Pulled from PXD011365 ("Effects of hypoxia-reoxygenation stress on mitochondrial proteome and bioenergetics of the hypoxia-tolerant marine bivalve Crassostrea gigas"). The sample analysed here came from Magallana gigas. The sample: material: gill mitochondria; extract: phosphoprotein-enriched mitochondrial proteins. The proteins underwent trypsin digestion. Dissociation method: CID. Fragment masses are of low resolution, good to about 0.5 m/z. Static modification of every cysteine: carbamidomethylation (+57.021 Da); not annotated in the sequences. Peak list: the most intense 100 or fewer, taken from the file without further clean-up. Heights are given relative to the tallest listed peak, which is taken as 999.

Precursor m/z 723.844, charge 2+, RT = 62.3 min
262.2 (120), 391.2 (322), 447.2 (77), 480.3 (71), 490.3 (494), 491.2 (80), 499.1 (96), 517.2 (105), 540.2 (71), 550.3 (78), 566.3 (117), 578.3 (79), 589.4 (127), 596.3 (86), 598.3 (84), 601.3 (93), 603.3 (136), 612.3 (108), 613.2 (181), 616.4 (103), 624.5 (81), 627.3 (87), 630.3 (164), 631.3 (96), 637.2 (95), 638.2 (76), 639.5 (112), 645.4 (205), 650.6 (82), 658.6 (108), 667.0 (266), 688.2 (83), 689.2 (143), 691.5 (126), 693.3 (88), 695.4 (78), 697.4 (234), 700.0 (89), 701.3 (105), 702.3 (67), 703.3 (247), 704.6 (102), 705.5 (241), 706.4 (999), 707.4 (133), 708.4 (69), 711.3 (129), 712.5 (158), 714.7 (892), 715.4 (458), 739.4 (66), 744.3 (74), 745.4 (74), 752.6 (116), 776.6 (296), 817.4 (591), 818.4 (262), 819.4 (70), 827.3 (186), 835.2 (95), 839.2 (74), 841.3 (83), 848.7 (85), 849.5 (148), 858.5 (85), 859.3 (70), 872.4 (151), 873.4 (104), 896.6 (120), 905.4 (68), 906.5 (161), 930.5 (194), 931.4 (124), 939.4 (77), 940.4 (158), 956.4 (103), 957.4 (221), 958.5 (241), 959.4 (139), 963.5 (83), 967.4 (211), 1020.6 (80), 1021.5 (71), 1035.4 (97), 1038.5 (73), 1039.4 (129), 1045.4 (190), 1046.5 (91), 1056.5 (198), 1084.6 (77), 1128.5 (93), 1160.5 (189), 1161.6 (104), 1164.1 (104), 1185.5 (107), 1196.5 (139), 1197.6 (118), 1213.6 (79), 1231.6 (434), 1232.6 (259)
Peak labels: 262.2 = y(2) +SR | 391.2 = y(3) +E | 490.3 = y(4) +V | 589.4 = y(5) +V | 703.3 = y(6) +N | 817.4 = y(7) +N | 930.5 = y(8) +I | 1045.4 = y(9) +D | 1160.5 = y(10) +D | 1231.6 = y(11) +A | 616.4 = y(11)++ | 517.2 = b(5) | 630.3 = b(6) +I | 744.3 = b(7) +N | 957.4 = b(9) +NV | 1056.5 = b(10) +V | 1185.5 = b(11) +E | 1213.6 = y(11)-H2O | 499.1 = b(5)-H2O | 612.3 = b(6)-H2O | 613.2 = b(6)-NH3 | 841.3 = b(8)-NH3 | 939.4 = b(9)-H2O | 940.4 = b(9)-NH3 | 1038.5 = b(10)-H2O | 1039.4 = b(10)-NH3 | 714.7 = precursor-H2O++ | 491.2 = y(4) iso1 | 818.4 = y(7) iso1 | 931.4 = y(8) iso1 | 1046.5 = y(9) iso1 | 1161.6 = y(10) iso1 | 1232.6 = y(11) iso1
Putative IDs:
* SQADDINNVVESR (99%)
Molecular formula: C57H95N19O25 | Matched intensity: 43% | Bonds covered: 10 of 12 | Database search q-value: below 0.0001 | Residues whose order the peaks leave open: S1-Q2, S12-R13